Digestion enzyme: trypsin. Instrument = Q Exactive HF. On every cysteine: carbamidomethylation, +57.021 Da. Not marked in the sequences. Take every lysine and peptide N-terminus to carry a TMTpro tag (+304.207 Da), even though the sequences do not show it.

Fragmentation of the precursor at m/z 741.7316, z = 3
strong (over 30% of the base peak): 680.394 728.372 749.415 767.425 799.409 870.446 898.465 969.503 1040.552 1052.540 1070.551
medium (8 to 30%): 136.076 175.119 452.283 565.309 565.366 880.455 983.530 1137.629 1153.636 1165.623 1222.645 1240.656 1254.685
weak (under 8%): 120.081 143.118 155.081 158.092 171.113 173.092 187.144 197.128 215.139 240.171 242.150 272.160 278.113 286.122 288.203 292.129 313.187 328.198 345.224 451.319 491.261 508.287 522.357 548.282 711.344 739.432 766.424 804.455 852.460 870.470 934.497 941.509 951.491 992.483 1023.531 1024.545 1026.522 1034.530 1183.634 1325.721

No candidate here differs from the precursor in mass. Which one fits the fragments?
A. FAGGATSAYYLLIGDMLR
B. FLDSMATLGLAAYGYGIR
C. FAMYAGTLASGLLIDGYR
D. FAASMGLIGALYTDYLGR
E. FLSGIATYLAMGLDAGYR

B

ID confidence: secure
Peak labels:
- 175.119: y1
- 288.203: y2
- 345.224: y3
- 508.287: y4
- 565.309: y5
- 728.372: y6
- 799.409: y7
- 870.446: y8
- 983.530: y9
- 1040.552: y10
- 1153.636: y11
- 1254.685: y12
- 1325.721: y13
- 452.283: b1
- 565.366: b2
- 680.394: b3
- 767.425: b4
- 898.465: b5
- 969.503: b6
- 1070.551: b7
- 1183.634: b8
- 1240.656: b9
- 158.092: y1-NH3
- 328.198: y3-NH3
- 491.261: y4-NH3
- 548.282: y5-NH3
- 711.344: y6-NH3
- 1023.531: y10-NH3
- 749.415: b4-H2O
- 880.455: b5-H2O
- 951.491: b6-H2O
- 1052.540: b7-H2O
- 1165.623: b8-H2O
- 1222.645: b9-H2O
- 739.432: a4
- 870.470: a5
- 941.509: a6
- 143.118: internal-LG-CO
- 155.081: internal-AT-H2O
- 171.113: internal-LG
- 173.092: internal-AT
- 187.144: internal-TL-CO
- 197.128: internal-TL-H2O
- 215.139: internal-TL
- 242.150: internal-GLA
- 272.160: internal-TLG
- 278.113: internal-GYG
- 292.129: internal-AYG
- 313.187: internal-GLAA
- 120.081: imm F
- 136.076: imm Y